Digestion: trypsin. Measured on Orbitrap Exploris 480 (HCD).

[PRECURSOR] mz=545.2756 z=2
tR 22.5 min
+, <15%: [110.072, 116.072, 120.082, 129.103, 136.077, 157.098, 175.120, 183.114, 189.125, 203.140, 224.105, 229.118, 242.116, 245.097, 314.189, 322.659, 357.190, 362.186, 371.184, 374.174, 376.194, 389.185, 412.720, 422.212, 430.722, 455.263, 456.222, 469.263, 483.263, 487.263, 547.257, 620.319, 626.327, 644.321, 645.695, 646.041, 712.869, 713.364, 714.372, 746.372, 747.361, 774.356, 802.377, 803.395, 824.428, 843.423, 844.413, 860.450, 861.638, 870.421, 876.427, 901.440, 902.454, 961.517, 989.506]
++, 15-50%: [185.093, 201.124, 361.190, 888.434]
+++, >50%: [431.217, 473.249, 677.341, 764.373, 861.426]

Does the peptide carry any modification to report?
None to report.

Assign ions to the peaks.
y1 +R 175.120, y3 +NS 376.194, y4 +P 473.249, y5 +F 620.319, y6 +G 677.341, y7 +S 764.373, y8 +P 861.426, y8++ 431.217, b2 +DL 229.118, y4-NH3 456.222, y7-NH3++ 374.174, y8-H2O 843.423, y8-H2O++ 422.212, a2 201.124, int PS-CO 157.098, int PS 185.093, int PSG-H2O 224.105, int PSG 242.116, int PSGF 389.185, F immonium 120.082

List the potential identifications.
DLPSGFPNSR
Confidence: almost certain, 99%
Runners-up: none close

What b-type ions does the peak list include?
b2.

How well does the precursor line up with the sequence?
A theoretical m/z of 545.2698 puts the error at +10.6 ppm.